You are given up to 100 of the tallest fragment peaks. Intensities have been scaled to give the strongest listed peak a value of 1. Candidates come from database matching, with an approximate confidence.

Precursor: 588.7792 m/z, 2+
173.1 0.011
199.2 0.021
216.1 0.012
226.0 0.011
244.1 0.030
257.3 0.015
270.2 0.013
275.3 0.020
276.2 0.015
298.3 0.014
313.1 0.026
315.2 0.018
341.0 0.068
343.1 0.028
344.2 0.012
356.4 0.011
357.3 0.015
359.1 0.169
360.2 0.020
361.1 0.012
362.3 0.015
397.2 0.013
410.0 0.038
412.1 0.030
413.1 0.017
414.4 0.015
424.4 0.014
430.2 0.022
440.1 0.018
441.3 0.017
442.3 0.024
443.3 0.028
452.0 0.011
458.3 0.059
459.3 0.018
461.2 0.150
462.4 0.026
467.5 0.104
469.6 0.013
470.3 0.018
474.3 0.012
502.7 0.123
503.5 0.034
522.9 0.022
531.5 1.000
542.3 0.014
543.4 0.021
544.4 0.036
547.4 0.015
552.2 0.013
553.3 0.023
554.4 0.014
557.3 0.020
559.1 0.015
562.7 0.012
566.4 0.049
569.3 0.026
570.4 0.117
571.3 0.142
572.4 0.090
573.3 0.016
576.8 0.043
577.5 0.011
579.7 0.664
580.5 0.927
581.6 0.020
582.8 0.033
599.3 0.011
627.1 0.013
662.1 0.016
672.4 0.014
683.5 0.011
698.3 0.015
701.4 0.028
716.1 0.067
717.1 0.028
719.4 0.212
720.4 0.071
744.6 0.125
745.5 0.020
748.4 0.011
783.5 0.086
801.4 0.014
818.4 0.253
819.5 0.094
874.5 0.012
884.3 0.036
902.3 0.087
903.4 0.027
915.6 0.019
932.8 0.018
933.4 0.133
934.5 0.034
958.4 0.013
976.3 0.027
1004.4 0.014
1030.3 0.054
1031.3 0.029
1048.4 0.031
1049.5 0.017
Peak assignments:
mz,ion
461.2,y3
719.4,y5
818.4,y6
933.4,y7
467.5,y7^2
502.7,y8^2
531.5,y9^2
244.1,b3
359.1,b4
458.3,b5
716.1,b7
902.3,b8
443.3,y3-18
701.4,y5-18
341.0,b4-18
569.3,b6-18
884.3,b8-18
430.2,a5
579.7,precursor-18^2
360.2,b4 M+1
459.3,b5 M+1
717.1,b7 M+1
720.4,y5 M+1
819.5,y6 M+1
903.4,b8 M+1
934.5,y7 M+1
Proposed sequence: N(deam)GADVEEWKK - 0.99
Modified residues: deamidation on N1 | Molecular formula: C51H77N13O19 | Monoisotopic mass: 1175.5459 Da | Matched intensity: 56% | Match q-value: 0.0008 | Protein: Leucyl aminopeptidase (Aminopeptidase T) (SAMN02745229_00281, A0A1M5QEV9) | Position in protein: 139-148 | Order taken from the database: none

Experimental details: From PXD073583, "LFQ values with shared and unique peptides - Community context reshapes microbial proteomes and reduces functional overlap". Recorded for this sample: medium: YCFA medium. Enzyme: trypsin. Acquired with CID fragmentation. Expect fragment mass errors of up to 0.5 m/z.